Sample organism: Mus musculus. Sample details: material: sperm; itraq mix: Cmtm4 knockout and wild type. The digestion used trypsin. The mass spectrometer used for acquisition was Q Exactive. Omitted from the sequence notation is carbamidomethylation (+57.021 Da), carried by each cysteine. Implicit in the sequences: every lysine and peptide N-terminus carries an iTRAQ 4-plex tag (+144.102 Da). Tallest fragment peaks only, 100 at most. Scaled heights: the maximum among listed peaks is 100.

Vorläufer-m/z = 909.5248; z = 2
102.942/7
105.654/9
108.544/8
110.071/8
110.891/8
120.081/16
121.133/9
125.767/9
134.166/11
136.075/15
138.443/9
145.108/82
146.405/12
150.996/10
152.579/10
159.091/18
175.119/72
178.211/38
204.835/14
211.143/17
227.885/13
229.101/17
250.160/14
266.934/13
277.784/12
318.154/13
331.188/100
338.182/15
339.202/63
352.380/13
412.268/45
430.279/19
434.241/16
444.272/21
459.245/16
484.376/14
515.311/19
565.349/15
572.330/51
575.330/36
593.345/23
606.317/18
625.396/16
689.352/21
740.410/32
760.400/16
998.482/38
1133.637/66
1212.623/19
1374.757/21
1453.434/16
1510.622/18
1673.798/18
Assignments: 136.08 = Y immonium, 145.11 = whole tag, 159.09 = W immonium, 175.12 = y(1), 331.19 = b(1), 339.20 = internal PLQ, 444.27 = b(2), 515.31 = b(3), 572.33 = b(4), 1133.64 = y(10), 1374.76 = y(13)
Best hit: WLAGLPLQLSYLGSR
Confidence: 90%
Modifications: only the fixed ones; Molecular formula: C83[13C]3H136N21[15N]O21; Calculated mass: 1817.0321 Da; Mass error: +1.6 ppm; Matched intensity: 43%; Cleavages seen: 6 of 14; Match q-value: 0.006; Precursor neutral mass: 1817.035 Da; Residues whose order the peaks leave open: P6-S14